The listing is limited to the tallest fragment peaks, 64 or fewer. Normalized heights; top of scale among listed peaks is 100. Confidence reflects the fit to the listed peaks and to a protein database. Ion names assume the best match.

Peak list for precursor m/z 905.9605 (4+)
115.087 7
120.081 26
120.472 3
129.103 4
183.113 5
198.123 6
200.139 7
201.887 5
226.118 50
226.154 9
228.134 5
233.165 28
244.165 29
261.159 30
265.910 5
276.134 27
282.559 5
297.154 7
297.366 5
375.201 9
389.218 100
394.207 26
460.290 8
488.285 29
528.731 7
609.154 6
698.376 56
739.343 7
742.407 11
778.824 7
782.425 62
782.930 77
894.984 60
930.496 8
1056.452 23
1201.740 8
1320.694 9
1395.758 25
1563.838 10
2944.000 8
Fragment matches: b3 at 389.218 | y17²⁺ 13C at 782.930 | y17²⁺ at 782.425 | y19²⁺ at 894.984 | y15²⁺ at 698.376 | int PQ at 226.118 | b2 at 261.159 | y2 at 244.165 | b4 at 488.285 | a2 at 233.165 | int FQ at 276.134 | immonium F at 120.081 | int APQP at 394.207 | y15 at 1395.758 | y7 at 742.407 | y17 at 1563.838 | y2-H2O at 226.154 | int FQV at 375.201 | y20²⁺ at 930.496 | a4 at 460.290 | int QV-CO at 200.139 | int APQ at 297.154 | int PQ-CO at 198.123 | int QV at 228.134 | y1-H2O at 129.103
Shortlist:
  IFQVPPGQM[+15.9949]PNGNFFAAPQPAPGAAAASKPNSTVPK (very likely, 90%)
Molecular formula: C164H250N44O47S
Monoisotopic mass: 3619.8246 Da
Precursor mass error: -3.2 ppm
Intensity explained: 86%
Source protein: DnaJ homolog subfamily C member 14 (DNAJC14, Q6Y2X3)
Organism: Homo sapiens
Measured neutral mass: 3619.813 Da
Stretches of unproven order: I1-F2, P5-A16, P18-Q19, P20-A21, P22-K29, P30-V34, P35-K36

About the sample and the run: The sample was taken from Homo sapiens. Digestion was done with trypsin. Method used for fragmentation: HCD.